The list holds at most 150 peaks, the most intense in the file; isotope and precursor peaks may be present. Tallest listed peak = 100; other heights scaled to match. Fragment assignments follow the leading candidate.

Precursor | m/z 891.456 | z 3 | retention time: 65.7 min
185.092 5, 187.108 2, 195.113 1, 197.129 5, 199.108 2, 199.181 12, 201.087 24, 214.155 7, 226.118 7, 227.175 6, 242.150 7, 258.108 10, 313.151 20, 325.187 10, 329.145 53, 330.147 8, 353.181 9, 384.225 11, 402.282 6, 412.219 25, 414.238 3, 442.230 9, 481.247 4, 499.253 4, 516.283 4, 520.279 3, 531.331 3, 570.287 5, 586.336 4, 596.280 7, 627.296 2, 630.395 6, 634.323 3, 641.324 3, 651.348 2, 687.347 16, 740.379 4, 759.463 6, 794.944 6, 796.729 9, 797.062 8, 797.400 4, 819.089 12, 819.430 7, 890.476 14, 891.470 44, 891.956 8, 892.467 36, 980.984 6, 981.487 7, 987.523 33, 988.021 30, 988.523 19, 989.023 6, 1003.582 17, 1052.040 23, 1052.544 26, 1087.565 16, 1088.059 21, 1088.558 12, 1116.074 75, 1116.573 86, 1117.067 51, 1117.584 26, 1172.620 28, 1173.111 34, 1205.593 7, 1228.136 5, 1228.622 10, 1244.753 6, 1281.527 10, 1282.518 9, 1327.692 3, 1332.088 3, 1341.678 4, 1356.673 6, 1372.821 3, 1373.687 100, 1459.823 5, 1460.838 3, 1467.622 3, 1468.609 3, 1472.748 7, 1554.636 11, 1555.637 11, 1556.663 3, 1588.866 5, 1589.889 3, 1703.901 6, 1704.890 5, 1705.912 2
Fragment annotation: y(3) +KVR 402.282 | y(4) +E 531.331 | y(5) +V 630.395 | y(8) +LME 1003.582 | y(10) +KI 1244.753 | y(11) +Q 1372.821 | y(12) +S 1459.823 | y(13) +E 1588.866 | y(13) 2+ 794.944 | y(14) +D 1703.901 | y(17) 2+ +GNV 987.523 | y(18) 2+ +E 1052.040 | y(19) 2+ +A 1087.565 | y(20) 2+ +G 1116.074 | y(21) 2+ +L 1172.620 | b(2) +AE 201.087 | b(3) +Q 329.145 | b(4) +L 442.230 | b(5) +G 499.253 | b(6) +A 570.287 | y(22)-NH3 2+ 1228.136 | b(5)-H2O 481.247 | a(4) 414.238 | internal IL-CO 199.181 | internal QL-CO 214.155 | internal IL 227.175 | internal QL 242.150 | internal EQ 258.108 | b(3) M+1 330.147 | y(17) 2+ M+1 988.021 | y(17) 2+ M+2 988.523 | y(17) 2+ M+3 989.023 | y(18) 2+ M+1 1052.544 | y(19) 2+ M+1 1088.059 | y(19) 2+ M+2 1088.558 | y(20) 2+ M+1 1116.573 | y(20) 2+ M+2 1117.067 | y(12) M+1 1460.838
Ranking:
  AEQLGAEGNVDESQKILMEVEKVR (very high, 99%)
Modifications: none | Formula: C112H190N32O41S | Explained intensity: 54% | Bonds covered: 15 of 23 | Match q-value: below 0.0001 | Species: Mus musculus | Observed mass: 2671.346 Da | Order not shown by the fragments: A1-E2, G8-V10, K15-I16, L17-E19, K22-R24

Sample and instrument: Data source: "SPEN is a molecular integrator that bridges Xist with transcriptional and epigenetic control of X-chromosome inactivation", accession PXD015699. Derived from Mus musculus. Sample conditions: material: nuclear extract; extract: GFP-trap immunoprecipitate. Digestion protease: trypsin. Instrument: Q Exactive HF-X; fragmentation: HCD.